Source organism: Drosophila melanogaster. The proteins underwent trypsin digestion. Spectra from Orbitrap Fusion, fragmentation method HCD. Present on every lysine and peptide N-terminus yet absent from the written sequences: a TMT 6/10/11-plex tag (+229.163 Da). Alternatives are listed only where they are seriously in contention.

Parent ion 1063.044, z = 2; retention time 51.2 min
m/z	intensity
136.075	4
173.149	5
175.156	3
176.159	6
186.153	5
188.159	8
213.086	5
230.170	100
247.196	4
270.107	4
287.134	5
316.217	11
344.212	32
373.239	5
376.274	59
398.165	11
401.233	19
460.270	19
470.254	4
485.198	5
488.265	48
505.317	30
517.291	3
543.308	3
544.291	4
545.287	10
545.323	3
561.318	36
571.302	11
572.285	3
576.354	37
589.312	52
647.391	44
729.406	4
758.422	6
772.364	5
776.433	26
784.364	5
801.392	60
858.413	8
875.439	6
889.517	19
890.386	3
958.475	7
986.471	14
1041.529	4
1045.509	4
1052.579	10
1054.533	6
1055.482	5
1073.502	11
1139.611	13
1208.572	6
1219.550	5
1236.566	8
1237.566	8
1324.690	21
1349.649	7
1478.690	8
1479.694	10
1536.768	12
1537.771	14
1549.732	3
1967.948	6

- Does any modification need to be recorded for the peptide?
  None to report.

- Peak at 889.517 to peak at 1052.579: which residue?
  Spacing 163.062 -> tyrosine (Y), residue mass 163.063.

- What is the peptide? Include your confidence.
  * NGSTPDGQSYLEAAEK	high

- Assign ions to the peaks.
  136.075 -> imm Y, 213.086 -> PD internal, 230.170 -> whole tag, 270.107 -> PDG internal, 316.217 -> a1, 344.212 -> b1, 373.239 -> a2, 376.274 -> y1, 398.165 -> PDGQ internal, 401.233 -> b2, 460.270 -> a3, 470.254 -> b3-H2O, 485.198 -> PDGQS internal, 488.265 -> b3, 505.317 -> y2, 561.318 -> a4, 571.302 -> b4-H2O, 572.285 -> b4-NH3, 576.354 -> y3, 589.312 -> b4, 647.391 -> y4, 758.422 -> y5-H2O, 776.433 -> y5, 784.364 -> b6-NH3, 801.392 -> b6, 858.413 -> b7, 889.517 -> y6, 958.475 -> a8, 986.471 -> b8, 1045.509 -> a9, 1052.579 -> y7, 1054.533 -> precursor-NH3^2, 1073.502 -> b9, 1139.611 -> y8, 1208.572 -> a10, 1219.550 -> b10-NH3, 1236.566 -> b10, 1237.566 -> b10+i, 1324.690 -> y10, 1349.649 -> b11, 1478.690 -> b12, 1479.694 -> b12+i, 1536.768 -> y12, 1537.771 -> y12+i, 1549.732 -> b13

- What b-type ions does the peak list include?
  b1, b2, b3, b4, b6, b7, b8, b9, b10, b11, b12 and b13.